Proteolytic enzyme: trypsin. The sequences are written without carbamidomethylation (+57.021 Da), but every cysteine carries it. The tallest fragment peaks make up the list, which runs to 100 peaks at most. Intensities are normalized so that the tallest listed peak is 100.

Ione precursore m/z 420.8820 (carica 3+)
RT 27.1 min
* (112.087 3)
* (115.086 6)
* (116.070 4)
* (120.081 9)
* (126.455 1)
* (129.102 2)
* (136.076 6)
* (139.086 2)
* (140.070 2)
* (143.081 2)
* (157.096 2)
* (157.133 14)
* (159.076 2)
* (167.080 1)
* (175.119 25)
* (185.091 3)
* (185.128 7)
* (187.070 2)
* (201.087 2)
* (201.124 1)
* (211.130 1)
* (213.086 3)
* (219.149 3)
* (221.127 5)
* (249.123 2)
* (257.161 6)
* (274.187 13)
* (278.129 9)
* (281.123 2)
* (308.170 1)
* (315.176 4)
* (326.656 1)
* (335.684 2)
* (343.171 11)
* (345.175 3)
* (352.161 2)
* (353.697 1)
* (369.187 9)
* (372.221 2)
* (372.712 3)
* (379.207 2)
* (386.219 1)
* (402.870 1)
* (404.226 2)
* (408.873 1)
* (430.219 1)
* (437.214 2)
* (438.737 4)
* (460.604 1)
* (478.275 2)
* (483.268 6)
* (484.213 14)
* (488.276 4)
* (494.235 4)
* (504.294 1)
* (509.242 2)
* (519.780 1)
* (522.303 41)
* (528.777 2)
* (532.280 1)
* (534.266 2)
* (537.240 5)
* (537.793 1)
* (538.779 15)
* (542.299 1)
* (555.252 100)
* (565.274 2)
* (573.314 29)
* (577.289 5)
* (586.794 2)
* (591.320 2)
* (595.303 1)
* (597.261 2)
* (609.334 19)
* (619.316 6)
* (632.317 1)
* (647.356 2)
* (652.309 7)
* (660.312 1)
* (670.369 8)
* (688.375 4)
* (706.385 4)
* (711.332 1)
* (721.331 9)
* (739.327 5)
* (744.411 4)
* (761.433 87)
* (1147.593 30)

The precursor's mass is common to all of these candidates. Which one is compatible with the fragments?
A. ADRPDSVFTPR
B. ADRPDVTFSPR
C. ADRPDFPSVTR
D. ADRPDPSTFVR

D.

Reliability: almost certain, 99%
Explained peaks: y(1) = 175.119, y(2) = 274.187, y(3)^2+ = 211.130, y(4) = 522.303, y(5) = 609.334, y(6) = 706.385, y(6)^2+ = 353.697, y(9)^2+ = 537.793, y(10)^2+ = 595.303, b(2) = 187.070, b(3) = 343.171, b(5) = 555.252, b(5)^2+ = 278.129, b(6) = 652.309, b(6)^2+ = 326.656, b(7) = 739.327, b(9)^2+ = 494.235, y(2)-NH3 = 257.161, y(3)-NH3 = 404.226, y(4)-H2O = 504.294, y(5)-H2O = 591.320, y(6)-H2O = 688.375, y(9)-H2O^2+ = 528.777, y(10)-NH3^2+ = 586.794, b(5)-H2O = 537.240, b(7)-H2O = 721.331, a(2) = 159.076, a(3) = 315.176, PS-CO internal = 157.096, PS-H2O internal = 167.080, PS internal = 185.091, PD internal = 213.086, TF-CO internal = 221.127, TF internal = 249.123, DRP internal = 369.187, DRPD internal = 484.213, imm. R-NH3 = 112.087, imm. F = 120.081